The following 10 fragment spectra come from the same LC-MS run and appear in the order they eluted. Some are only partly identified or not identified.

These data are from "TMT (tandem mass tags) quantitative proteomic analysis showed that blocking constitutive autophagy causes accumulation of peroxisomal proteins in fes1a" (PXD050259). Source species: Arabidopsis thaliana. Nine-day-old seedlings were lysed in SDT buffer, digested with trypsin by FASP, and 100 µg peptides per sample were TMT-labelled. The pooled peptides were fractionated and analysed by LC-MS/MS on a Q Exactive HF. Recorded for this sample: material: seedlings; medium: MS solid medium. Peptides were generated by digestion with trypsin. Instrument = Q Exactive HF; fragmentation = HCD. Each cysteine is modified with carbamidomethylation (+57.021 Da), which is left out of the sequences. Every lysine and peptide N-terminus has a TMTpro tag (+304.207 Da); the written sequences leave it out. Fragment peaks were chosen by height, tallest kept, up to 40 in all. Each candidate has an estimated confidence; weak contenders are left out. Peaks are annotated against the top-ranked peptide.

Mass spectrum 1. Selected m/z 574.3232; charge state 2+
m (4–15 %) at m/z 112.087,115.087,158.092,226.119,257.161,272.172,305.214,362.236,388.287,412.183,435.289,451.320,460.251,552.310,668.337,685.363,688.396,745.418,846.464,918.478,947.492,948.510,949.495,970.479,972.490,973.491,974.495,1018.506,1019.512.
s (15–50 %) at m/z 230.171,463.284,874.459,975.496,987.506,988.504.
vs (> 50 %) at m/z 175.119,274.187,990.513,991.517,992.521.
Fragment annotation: 175.119 = y_1 | 274.187 = y_2 | 460.251 = y_4 | 685.363 = y_6 | 362.236 = b_1 | 463.284 = b_2 | 688.396 = b_4 | 745.418 = b_5 | 874.459 = b_6 | 158.092 = y_1-NH3 | 257.161 = y_2-NH3 | 668.337 = y_6-NH3 | 435.289 = a_2 | 846.464 = a_6 | 412.183 = internal-PQGE | 112.087 = immonium R-NH3 | 305.214 = whole tag
Putative peptide: GTPQGEVR [very high, 99%]

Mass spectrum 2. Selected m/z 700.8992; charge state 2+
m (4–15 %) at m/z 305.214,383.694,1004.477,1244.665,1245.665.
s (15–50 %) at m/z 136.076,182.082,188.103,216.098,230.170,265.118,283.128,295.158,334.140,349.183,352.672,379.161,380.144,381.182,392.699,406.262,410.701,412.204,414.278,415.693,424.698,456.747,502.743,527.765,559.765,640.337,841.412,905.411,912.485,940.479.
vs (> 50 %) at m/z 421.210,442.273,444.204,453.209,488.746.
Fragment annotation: 406.262 = a_1 | 305.214 = whole tag
Putative peptide: EAEAGTSK [low, 60%]

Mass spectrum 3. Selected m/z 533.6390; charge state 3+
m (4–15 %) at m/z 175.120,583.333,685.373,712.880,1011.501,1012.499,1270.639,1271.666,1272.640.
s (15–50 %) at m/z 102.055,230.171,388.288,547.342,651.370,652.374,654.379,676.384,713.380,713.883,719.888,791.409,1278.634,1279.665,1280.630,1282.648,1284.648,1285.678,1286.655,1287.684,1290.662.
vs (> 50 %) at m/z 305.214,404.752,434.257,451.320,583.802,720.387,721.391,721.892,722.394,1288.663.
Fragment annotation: 451.320 = y_1 | 404.752 = y_4++ | 583.333 = y_7++ | 434.257 = b_1 | 547.342 = b_2 | 676.384 = b_3 | 791.409 = b_4 | 102.055 = immonium E | 305.214 = whole tag
Putative peptide: EIEDNSRK [very high, 99%]

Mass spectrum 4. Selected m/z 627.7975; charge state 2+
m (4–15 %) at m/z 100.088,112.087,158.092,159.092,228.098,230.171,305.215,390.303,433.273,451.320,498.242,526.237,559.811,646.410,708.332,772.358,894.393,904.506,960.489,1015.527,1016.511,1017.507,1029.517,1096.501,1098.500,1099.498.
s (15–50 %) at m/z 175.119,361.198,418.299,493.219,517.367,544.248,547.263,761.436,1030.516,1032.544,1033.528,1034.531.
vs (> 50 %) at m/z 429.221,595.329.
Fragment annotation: 175.119 = y_1 | 361.198 = y_2 | 547.263 = y_4 | 433.273 = b_1 | 708.332 = b_3 | 894.393 = b_5 | 158.092 = y_1-NH3 | 112.087 = immonium R-NH3 | 159.092 = immonium W | 305.215 = whole tag
Putative peptide: QCDGEWR [high, 90%]

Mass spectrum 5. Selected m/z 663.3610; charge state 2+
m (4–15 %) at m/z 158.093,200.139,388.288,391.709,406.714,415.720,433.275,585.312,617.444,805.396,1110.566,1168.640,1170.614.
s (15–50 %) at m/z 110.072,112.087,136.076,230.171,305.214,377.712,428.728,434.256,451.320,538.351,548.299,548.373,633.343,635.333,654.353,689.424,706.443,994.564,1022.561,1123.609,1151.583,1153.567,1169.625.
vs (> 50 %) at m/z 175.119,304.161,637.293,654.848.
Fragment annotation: 175.119 = y_1 | 304.161 = y_2 | 637.293 = y_5 | 689.424 = b_3 | 1022.561 = b_6 | 158.093 = y_1-NH3 | 994.564 = a_6 | 654.353 = precursor-H2O++ | 654.848 = precursor-NH3++ | 112.087 = immonium R-NH3 | 305.214 = whole tag
Putative peptide: IRDGFEER [high, 90%]

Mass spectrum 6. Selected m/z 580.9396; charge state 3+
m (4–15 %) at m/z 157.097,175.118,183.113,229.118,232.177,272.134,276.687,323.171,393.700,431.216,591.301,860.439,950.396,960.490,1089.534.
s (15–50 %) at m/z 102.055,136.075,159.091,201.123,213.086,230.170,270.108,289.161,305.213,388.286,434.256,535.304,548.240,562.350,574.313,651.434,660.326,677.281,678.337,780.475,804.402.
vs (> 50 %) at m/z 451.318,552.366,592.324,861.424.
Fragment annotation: 175.118 = y_1 | 289.161 = y_2 | 548.240 = y_5 | 677.281 = y_6 | 950.396 = y_8 | 591.301 = b_3 | 678.337 = b_4 | 272.134 = y_2-NH3 | 660.326 = b_4-H2O | 860.439 = b_6-H2O | 861.424 = b_6-NH3 | 102.055 = immonium E | 159.091 = immonium W | 305.213 = whole tag
Putative peptide: NDGSLSWESGDNR [very high, 99%]
Probably mixed in: ETGPDGVEVTK (3+), giving 451.318 = y_1 | 535.304 = b_2 | 552.366 = y_2 | 592.324 = b_3 | 651.434 = y_3 | 780.475 = y_4 | 804.402 = b_5 | 960.490 = b_7 | 1089.534 = b_8

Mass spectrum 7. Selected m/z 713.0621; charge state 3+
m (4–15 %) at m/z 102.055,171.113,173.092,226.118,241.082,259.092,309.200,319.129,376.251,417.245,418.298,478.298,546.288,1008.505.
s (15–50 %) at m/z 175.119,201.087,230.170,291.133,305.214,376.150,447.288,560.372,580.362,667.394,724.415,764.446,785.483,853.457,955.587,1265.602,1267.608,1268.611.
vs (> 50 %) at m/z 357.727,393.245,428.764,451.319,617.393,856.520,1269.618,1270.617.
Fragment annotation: 451.319 = y_1 | 580.362 = y_2 | 667.394 = y_3 | 724.415 = y_4 | 853.457 = y_5 | 376.251 = b_1 | 447.288 = b_2 | 560.372 = b_3 | 617.393 = b_4 | 785.483 = b_6 | 856.520 = b_7 | 955.587 = b_8 | 171.113 = internal-IG | 173.092 = internal-AE-CO | 201.087 = internal-AE | 226.118 = internal-GPA | 241.082 = internal-EE-H2O | 259.092 = internal-EE | 102.055 = immonium E | 305.214 = whole tag
Putative peptide: AAIGPAAVAEEEGSEK [very high, 99%]

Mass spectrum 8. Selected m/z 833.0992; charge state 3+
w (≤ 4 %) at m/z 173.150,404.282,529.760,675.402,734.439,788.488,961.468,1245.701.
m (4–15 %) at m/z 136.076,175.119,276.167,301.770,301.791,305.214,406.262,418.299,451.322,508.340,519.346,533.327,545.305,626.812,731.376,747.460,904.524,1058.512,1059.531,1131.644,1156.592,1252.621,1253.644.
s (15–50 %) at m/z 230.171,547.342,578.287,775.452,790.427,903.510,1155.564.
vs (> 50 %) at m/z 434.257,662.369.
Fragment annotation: 175.119 = y_1 | 545.305 = y_5 | 731.376 = y_7 | 961.468 = y_9 | 1058.512 = y_10 | 529.760 = y_10++ | 1155.564 = y_11 | 578.287 = y_11++ | 1252.621 = y_12 | 626.812 = y_12++ | 418.299 = b_1 | 547.342 = b_2 | 675.402 = b_3 | 790.427 = b_4 | 903.510 = b_5 | 519.346 = a_2 | 305.214 = whole tag
Putative peptide: LEQDLIDNPPPTEADVEAAR [very high, 99%]

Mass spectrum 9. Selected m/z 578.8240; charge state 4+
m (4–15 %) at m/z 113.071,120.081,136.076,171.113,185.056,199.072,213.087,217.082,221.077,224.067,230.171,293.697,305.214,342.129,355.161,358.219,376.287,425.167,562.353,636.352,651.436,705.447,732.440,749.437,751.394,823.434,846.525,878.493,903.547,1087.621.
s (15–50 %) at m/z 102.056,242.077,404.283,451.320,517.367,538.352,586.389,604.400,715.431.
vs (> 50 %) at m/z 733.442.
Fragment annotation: 451.320 = y_1 | 538.352 = y_2 | 651.436 = y_3 | 636.352 = b_3 | 749.437 = b_4 | 102.056 = immonium E | 305.214 = whole tag
Putative peptide: TTELEVEPDETILSK [high, 90%]

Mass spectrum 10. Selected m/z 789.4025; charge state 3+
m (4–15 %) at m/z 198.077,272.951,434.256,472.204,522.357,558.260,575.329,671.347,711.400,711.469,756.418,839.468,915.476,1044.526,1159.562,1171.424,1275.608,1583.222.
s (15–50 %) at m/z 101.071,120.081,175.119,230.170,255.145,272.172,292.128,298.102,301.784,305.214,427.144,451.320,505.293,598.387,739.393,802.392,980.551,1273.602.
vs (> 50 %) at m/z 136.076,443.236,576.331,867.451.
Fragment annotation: 175.119 = y_1 | 272.172 = y_2 | 443.236 = y_4 | 558.260 = y_5 | 671.347 = y_6 | 802.392 = y_7 | 915.476 = y_8 | 1044.526 = y_9 | 1273.602 = y_11 | 434.256 = b_1 | 505.293 = b_2 | 576.331 = b_3 | 739.393 = b_4 | 867.451 = b_5 | 980.551 = b_6 | 255.145 = y_2-NH3 | 711.400 = a_4 | 292.128 = internal-YQ | 472.204 = internal-INDE | 101.071 = immonium Q | 136.076 = immonium Y | 305.214 = whole tag
Putative peptide: EAAYQIINDELMLDGNPR [very high, 99%]